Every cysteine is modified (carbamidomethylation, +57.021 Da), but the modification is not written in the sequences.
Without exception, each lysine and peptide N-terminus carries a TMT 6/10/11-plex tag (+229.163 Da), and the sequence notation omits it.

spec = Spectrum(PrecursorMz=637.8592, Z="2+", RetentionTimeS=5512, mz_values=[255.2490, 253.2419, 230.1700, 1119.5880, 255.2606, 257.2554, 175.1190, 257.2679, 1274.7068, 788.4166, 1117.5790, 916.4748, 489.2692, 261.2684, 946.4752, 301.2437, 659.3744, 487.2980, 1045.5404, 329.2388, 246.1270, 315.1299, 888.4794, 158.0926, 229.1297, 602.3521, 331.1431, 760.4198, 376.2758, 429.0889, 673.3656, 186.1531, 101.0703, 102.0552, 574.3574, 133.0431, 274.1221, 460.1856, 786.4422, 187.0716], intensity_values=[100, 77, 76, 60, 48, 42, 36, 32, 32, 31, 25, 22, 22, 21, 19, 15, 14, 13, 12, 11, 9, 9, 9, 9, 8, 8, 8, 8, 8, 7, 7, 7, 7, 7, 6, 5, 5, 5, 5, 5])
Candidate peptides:
* VCLGEQLAR: secure
Elemental formula: C51[13C]4H96N15[15N]O16S
Calculated mass: 1273.7015 Da
Cleavages seen: 7 of 8
Annotation: 175.1190 y(1) | 487.2980 y(4) | 673.3656 y(6) | 786.4422 y(7) | 946.4752 y(8) | 329.2388 b(1) | 489.2692 b(2) | 602.3521 b(3) | 659.3744 b(4) | 788.4166 b(5) | 916.4748 b(6) | 158.0926 y(1)-NH3 | 229.1297 y(2)-NH3 | 301.2437 a(1) | 574.3574 a(3) | 760.4198 a(5) | 888.4794 a(6) | 1274.7068 parent | 315.1299 internal-GEQ | 331.1431 internal-CLG | 460.1856 internal-CLGE | 101.0703 imm. Q | 102.0552 imm. E | 133.0431 imm. C(cam) | 230.1700 tag ion

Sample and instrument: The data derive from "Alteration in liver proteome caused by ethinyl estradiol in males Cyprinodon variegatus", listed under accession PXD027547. In terms of species, the sample is from Cyprinodon variegatus. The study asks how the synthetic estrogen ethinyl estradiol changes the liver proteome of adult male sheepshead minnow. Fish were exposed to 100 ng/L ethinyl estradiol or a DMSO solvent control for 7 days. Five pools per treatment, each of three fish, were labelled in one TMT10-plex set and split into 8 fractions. The sample: run type: fraction series; material: liver; sex: male; TMT mix: 5 ethinyl estradiol 100 ng/L pools and 5 solvent control (DMSO) pools; time: 7 days exposure. Proteolysis was carried out with trypsin. Recorded on LTQ Orbitrap Elite.